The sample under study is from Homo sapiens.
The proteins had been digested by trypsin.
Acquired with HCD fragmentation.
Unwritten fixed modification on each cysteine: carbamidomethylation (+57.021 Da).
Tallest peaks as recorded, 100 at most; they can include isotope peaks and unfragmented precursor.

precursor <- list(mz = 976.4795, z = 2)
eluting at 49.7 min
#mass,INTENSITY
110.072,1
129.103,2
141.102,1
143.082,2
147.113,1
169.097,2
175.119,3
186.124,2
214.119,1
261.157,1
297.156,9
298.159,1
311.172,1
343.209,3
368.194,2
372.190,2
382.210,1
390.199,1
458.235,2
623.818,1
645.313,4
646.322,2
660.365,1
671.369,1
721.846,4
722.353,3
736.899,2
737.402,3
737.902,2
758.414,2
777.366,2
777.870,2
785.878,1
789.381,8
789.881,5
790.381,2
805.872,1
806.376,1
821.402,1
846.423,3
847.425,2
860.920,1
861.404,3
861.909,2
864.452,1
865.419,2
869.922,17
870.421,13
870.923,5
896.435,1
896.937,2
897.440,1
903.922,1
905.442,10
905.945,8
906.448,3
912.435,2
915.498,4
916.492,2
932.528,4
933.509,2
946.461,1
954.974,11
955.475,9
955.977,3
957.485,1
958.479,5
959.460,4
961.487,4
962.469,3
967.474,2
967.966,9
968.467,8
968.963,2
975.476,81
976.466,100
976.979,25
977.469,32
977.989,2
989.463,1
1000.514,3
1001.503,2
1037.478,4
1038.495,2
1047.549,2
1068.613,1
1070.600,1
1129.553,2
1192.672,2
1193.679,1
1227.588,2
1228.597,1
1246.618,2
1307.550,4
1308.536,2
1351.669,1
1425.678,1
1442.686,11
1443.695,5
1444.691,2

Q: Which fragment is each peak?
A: y(1) +K at 147.113, y(2) +N at 261.157, y(3) +E at 390.199, y(9) at 1000.514, y(10) +E at 1129.553, y(13) +PSE at 1442.686, y(13)^2 at 721.846, y(14)^2 +Q at 785.878, y(15)^2 +A at 821.402, y(16)^2 +P at 869.922, y(17)^2 +A at 905.442, b(1) +(carb)-V at 143.082, b(2) +A at 214.119, b(3) +P at 311.172, b(4) +A at 382.210, y(1)-H2O at 129.103, y(3)-H2O at 372.190, y(14)-NH3^2 at 777.366, y(16)-H2O^2 at 860.920, y(16)-NH3^2 at 861.404, y(17)-H2O^2 at 896.435, a(2) at 186.124, prec-H2O^2 at 967.474, prec-NH3^2 at 967.966, PAQ internal at 297.156, APAQ internal at 368.194, PAQ internal 13C at 298.159, y(13)^2 13C at 722.353, y(14)-NH3^2 13C at 777.870, y(16)-NH3^2 13C at 861.909, y(16)^2 13C at 870.421, y(16)^2 13C2 at 870.923, y(17)-H2O^2 13C at 896.937, y(17)-H2O^2 13C2 at 897.440, y(17)^2 13C at 905.945, y(17)^2 13C2 at 906.448, prec-NH3^2 13C at 968.467, prec-NH3^2 13C2 at 968.963, y(13) 13C at 1443.695, y(13) 13C2 at 1444.691

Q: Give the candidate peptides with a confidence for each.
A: (carb)-VAPAQPSEEGPGRKDENK (almost certain)

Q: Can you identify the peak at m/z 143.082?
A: Ion b(1) is the peak at m/z 143.082: the first residue (V), charge 1+.